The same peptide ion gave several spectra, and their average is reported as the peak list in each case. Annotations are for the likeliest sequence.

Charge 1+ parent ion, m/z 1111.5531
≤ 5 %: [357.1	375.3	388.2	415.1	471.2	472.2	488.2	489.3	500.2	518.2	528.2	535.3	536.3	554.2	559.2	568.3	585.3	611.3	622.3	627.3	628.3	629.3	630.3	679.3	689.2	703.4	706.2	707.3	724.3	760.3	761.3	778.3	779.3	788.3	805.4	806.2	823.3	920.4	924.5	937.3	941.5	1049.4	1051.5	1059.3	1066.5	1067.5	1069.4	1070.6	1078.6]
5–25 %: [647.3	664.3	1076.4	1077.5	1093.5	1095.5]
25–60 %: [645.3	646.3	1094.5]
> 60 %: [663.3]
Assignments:
m/z 535.3: y4
m/z 663.3: y5 +Q
m/z 778.3: y6 +D
m/z 724.3: b6
m/z 645.3: y5-H2O
m/z 646.3: y5-NH3
m/z 706.2: b6-H2O
m/z 805.4: b7-H2O
m/z 1093.5: parent-H2O
m/z 1094.5: parent-NH3
m/z 536.3: y4 13C
m/z 647.3: y5-NH3 13C
m/z 664.3: y5 13C
m/z 707.3: b6-H2O 13C
m/z 779.3: y6 13C
Assignment: GIYDQFVNR - 0.99
Calculated monoisotopic mass: 1110.5458 Da | Explained intensity: 74% | Protein: Lactaldehyde dehydrogenase (aldA, P25553) | Residues: 296-304 | Taxon: Escherichia coli | Stretches of unproven order: G1-Y3, V7-R9

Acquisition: Organism of origin: Escherichia coli. Frag. method: CID. Fragment masses are of low resolution, good to about 0.5 m/z.